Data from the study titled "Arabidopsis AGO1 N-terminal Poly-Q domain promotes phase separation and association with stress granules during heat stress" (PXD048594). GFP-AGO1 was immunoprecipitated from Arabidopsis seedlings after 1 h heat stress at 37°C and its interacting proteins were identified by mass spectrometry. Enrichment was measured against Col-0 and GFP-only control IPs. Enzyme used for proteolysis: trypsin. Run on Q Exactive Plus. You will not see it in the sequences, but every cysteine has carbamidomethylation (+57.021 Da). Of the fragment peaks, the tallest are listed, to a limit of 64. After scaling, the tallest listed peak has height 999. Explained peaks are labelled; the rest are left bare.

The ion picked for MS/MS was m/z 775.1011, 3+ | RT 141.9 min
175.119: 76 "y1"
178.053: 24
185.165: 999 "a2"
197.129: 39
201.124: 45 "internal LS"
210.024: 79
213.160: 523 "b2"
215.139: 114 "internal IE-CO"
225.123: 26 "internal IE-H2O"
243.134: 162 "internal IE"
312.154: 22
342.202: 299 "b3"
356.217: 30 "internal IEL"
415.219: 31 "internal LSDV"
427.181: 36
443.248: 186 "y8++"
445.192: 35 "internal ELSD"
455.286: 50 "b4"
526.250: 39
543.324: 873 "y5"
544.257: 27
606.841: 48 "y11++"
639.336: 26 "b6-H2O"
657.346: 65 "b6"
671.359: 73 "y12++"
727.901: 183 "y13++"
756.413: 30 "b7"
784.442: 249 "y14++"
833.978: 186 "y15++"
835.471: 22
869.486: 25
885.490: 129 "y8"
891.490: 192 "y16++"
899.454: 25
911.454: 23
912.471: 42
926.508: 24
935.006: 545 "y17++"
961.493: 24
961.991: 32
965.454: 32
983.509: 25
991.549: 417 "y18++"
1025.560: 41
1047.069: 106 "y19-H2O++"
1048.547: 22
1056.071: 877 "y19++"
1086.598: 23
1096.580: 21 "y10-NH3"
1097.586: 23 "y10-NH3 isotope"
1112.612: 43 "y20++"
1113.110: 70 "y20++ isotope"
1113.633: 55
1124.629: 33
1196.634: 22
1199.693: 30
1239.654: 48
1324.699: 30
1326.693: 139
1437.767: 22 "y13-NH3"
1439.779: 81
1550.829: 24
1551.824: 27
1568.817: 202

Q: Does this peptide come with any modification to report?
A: No reportable modification.

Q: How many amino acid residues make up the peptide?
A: Number of residues: 21.

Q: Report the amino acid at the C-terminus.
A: R, that is, arginine.

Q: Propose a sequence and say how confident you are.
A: VIELSDVILEVLDARDPLGTR
Confidence in the match: 0.99
Alternative assignments: n/a

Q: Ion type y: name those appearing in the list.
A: y1, y5, y8, y11, y12, y13, y14, y15, y16, y17, y18, y19 and y20.

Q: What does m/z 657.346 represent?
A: At m/z 657.346: b6, corresponding to the first 6 residues (VIELSD), charge 1+.

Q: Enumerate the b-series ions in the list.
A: b2, b3, b4, b6 and b7.

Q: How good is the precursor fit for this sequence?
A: Theory gives m/z 775.1004; the error is then +0.9 ppm.